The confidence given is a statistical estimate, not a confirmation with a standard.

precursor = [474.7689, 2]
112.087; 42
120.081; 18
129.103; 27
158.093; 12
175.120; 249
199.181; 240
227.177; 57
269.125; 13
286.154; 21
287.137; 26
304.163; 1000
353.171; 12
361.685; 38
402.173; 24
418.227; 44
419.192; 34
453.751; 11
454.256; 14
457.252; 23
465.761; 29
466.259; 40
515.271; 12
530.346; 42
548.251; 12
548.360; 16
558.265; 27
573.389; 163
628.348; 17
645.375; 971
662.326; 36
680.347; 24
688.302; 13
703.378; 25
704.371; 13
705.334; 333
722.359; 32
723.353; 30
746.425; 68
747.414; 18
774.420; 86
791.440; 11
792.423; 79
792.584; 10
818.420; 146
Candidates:
1) IIFRDER: 0.99
Molecular formula: C42H69N13O12; Theoretical neutral mass: 947.5189 Da; Mass error: +4.6 ppm; Cleavages seen: 5 of 6; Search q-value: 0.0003; Protein match: DNA gyrase subunit B (gyrB, A0A1M6D121)
What each peak is: y2 (304.163), b5 (645.375), y5-NH3 (705.334), y1 (175.120), a2 (199.181), y6-NH3 (818.420), b6 (774.420), a6 (746.425), b2 (227.177), y6++ (418.227), immonium R-NH3 (112.087), b4 (530.346), precursor-NH3++ (466.259), y5++ (361.685), y3 (419.192), y5 (722.359), precursor-H2O++ (465.761), y4-NH3 (558.265), y2-NH3 (287.137), y2-H2O (286.154), immonium F (120.081), b5-NH3 (628.348), y1-NH3 (158.093), y5-NH3++ (353.171), internal FRDE (548.251)

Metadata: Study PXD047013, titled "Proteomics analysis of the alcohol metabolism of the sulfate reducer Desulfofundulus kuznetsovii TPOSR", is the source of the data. Material from Desulfofundulus sp. TPOSR was analysed. Sample conditions: strain: TPOSR (DSM 110707); genome: GCF_011393055.1; material: cells; treatment: lactate (20 mM) as electron donor; time: mid-exponential phase. The digestion used trypsin. Mass spectrometer Orbitrap Exploris 480, fragmentation HCD.